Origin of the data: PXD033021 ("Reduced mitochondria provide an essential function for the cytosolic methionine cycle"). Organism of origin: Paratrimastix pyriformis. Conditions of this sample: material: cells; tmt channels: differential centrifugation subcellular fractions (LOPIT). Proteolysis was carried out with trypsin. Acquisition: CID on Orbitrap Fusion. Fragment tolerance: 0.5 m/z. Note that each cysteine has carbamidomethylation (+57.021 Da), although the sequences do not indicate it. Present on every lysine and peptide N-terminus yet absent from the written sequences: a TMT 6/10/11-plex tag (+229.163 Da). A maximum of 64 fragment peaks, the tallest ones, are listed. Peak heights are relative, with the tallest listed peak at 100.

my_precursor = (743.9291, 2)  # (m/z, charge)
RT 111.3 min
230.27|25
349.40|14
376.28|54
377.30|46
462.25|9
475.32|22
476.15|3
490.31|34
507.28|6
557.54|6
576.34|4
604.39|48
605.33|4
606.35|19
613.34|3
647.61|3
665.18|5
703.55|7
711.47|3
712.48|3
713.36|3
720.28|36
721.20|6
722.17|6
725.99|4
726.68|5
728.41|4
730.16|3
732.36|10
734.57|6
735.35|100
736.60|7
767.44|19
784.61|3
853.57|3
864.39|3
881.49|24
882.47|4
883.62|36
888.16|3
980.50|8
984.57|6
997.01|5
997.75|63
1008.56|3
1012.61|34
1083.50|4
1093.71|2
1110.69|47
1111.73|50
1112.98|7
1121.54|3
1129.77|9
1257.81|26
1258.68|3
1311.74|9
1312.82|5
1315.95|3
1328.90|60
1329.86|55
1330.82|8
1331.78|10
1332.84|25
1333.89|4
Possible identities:
#1 FLNYNMVK, probability 0.99
Modifications: only the fixed ones; Molecular formula: C64[13C]8H113N13[15N]2O16S; Intensity explained: 62%; Cleavages seen: 7 of 7; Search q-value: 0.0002
Fragment annotation:
mz,ion
349.40,a1+
376.28,y1+
462.25,a2+
475.32,y2+
476.15,y2+ iso1
490.31,b2+
576.34,a3+
604.39,b3+
605.33,b3+ iso1
606.35,y3+
720.28,y4+
721.20,y4+ iso1
735.35,p-H2O++
767.44,b4+
853.57,a5+
864.39,b5-NH3+
881.49,b5+
882.47,b5+ iso1
883.62,y5+
980.50,y6-NH3+
984.57,a6+
997.75,y6+
1012.61,b6+
1110.69,y7+
1111.73,b7+